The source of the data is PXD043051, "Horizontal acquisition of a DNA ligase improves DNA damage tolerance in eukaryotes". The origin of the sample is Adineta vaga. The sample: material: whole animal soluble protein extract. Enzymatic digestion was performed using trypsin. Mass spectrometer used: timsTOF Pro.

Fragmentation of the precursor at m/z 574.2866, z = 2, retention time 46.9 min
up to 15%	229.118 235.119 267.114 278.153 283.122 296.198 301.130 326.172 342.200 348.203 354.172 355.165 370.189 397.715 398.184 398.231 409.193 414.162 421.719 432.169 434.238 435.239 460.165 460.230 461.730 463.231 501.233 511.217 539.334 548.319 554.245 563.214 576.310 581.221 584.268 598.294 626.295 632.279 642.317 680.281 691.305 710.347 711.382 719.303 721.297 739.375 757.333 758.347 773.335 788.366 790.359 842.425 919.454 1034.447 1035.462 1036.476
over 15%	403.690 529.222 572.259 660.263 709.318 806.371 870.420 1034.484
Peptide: LDLPHYMMK
ID confidence: very strong
Lower-ranked matches: none found
Modifications: none
Elemental formula: C52H82N12O13S2
Calculated monoisotopic mass: 1146.5566 Da
Precursor error: +1.8 ppm
Bond coverage: 8 of 8
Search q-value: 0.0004
Fragment matches:
229.12 → b2
235.12 → int(PH)
278.15 → y2
301.13 → int(HY)
326.17 → int(DLP)
342.20 → b3
348.20 → int(LPH)
355.17 → y5++
370.19 → b6++
398.18 → int(PHY)
403.69 → y6++
409.19 → y3
432.17 → int(HYM)
460.23 → y7++
463.23 → int(DLPH)
501.23 → b8++
529.22 → int(PHYM)
548.32 → a5
554.25 → y4-H2O
563.21 → int(HYMM)
572.26 → y4
576.31 → b5
660.26 → int(PHYMM)
709.32 → y5
711.38 → a6
739.38 → b6
806.37 → y6
842.43 → a7
870.42 → b7
919.45 → y7
1034.48 → y8